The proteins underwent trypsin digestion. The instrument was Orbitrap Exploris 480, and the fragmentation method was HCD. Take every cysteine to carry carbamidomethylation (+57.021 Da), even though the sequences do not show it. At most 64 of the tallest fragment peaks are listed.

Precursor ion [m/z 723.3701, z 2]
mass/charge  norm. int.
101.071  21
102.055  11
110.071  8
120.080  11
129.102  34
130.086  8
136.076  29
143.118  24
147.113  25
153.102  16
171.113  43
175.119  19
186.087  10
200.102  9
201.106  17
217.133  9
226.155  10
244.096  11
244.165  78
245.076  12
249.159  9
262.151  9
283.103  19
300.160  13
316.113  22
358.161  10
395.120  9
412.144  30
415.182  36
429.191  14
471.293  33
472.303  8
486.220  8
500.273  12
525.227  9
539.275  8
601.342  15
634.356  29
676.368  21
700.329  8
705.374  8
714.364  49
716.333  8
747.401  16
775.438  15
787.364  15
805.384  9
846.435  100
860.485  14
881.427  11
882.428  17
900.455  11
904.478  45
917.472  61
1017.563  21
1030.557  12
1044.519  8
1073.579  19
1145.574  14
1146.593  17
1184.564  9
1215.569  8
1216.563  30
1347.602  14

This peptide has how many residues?
Number of residues: 13.

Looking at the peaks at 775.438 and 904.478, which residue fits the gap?
The difference is 129.040, which corresponds to glutamate (E), residue mass 129.043.

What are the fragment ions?
147.11 y1; 244.17 y2; 676.37 y6; 775.44 y7; 904.48 y8; 1017.56 y9; 186.09 b2; 129.10 y1-H2O; 130.09 y1-NH3; 226.16 y2-H2O; 283.10 b3-NH3; 412.14 b4-NH3; 525.23 b5-NH3; 1184.56 b11-H2O; 101.07 a1; 714.36 precursor-H2O^2; 486.22 internal-NEIE; 102.06 imm. E

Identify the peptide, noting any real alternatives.
QGNEIEVTMTVPK, 0.99

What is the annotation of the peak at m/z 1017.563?
m/z 1017.563 corresponds to y9, i.e. the last 9 residues (IEVTMTVPK), charge 1+.

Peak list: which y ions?
y1, y2, y6, y7, y8 and y9.